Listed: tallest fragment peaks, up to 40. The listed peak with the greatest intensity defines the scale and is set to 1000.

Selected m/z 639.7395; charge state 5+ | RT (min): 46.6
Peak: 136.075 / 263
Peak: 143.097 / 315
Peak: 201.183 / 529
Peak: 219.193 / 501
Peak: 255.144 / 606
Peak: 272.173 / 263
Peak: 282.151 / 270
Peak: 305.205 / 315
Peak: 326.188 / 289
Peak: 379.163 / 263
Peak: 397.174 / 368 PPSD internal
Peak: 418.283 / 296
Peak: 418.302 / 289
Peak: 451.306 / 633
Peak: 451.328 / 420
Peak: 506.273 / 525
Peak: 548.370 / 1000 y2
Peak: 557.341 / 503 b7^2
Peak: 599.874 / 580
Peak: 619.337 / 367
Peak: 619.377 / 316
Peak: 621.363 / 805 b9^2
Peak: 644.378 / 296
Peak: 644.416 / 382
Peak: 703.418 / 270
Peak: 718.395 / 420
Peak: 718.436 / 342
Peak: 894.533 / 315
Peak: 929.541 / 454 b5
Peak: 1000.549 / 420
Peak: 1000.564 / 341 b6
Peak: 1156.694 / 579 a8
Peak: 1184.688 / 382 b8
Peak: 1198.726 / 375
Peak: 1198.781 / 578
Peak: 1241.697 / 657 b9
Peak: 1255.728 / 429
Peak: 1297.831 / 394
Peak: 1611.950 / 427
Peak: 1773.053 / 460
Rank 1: [iTRAQ8plex]-ERIPEALAGPPSDFGLFLSDDDPK[iTRAQ8plex]
Certainty: fairly high, 90%
Modified residues: an iTRAQ 8-plex tag on the N-terminus and an iTRAQ 8-plex tag on K24 | Formula: C130[13C]14H224N34[15N]2O45 | Theoretical neutral mass: 3193.6757 Da | Precursor error: -4.5 ppm | Backbone bonds with an ion: 6 of 23 | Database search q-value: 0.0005 | Protein's organism: Felis catus | Neutral mass: 3193.661 Da | Order not fixed by the main ion series: E1-E5, P10-D22, P23-K24

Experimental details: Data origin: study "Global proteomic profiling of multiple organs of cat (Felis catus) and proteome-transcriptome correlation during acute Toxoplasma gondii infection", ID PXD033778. The sample under study is from Felis catus. Recorded for this sample: time: 7 days post-infection. Peptides were generated by digestion with trypsin. MS instrument: TripleTOF 5600.